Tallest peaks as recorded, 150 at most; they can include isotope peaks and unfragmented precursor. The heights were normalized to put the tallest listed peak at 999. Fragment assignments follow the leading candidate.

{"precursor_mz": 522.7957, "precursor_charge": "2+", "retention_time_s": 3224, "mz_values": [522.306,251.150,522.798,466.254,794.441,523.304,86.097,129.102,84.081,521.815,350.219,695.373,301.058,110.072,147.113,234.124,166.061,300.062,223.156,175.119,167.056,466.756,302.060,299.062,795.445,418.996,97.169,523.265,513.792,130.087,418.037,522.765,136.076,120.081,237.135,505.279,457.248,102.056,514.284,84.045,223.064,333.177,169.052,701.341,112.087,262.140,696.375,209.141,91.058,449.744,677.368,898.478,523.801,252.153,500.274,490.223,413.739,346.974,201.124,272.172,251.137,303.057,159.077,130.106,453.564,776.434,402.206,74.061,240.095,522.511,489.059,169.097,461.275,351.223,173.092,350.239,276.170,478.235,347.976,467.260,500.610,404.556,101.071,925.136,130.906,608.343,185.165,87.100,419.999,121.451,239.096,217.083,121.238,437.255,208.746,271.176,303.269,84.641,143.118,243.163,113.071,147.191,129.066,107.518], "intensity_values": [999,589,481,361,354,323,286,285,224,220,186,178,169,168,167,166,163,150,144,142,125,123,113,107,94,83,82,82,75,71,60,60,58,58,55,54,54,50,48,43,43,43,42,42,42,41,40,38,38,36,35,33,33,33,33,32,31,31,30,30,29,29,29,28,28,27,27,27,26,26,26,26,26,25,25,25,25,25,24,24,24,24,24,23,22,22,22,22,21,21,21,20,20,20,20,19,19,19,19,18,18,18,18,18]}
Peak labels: immonium K-NH3 = 84.081 | immonium L/I = 86.097 | immonium L/I iso1 = 87.100 | immonium H = 110.072 | immonium F = 120.081 | y1-H2O = 129.102 | y1-NH3 = 130.087 | y1-H2O iso1 = 130.106 | y1 = 147.113 | internal HV-CO = 209.141 | a2 = 223.156 | internal HV = 237.135 | b2 = 251.150 | b2 iso1 = 252.153 | y2 = 262.140 | internal FK = 276.170 | y3 = 333.177 | b3 = 350.219 | b3 iso1 = 351.223 | b4 = 437.255 | b8(2+) = 449.744 | y8-H2O(2+) = 457.248 | y4 = 461.275 | y8(2+) = 466.254 | y8(2+) iso1 = 466.756 | y8(2+) iso2 = 467.260 | prec-H2O(2+) = 513.792 | prec-NH3(2+) = 514.284 | prec(2+) = 522.798 | prec(2+) iso1 = 523.304 | prec(2+) iso2 = 523.801 | y5 = 608.343 | y6-H2O = 677.368 | y6 = 695.373 | y6 iso1 = 696.375 | y7-H2O = 776.434 | y7 = 794.441 | y7 iso1 = 795.445 | b8 = 898.478
Plausible peptides:
#1 LHVSFKADK	firm
Modified residues: none
Error: +0.4 ppm
Matched intensity: 54%
Bond coverage: 8 of 8
Protein's organism: Drosophila melanogaster

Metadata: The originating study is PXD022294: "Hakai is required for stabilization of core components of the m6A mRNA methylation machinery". Sampled organism(s): Drosophila melanogaster. Sample details: strain: S2R+; material: cells; genotype: control knockdown (lacZ dsRNA). The digesting enzyme was trypsin. Data were collected with HCD fragmentation on Q Exactive Plus.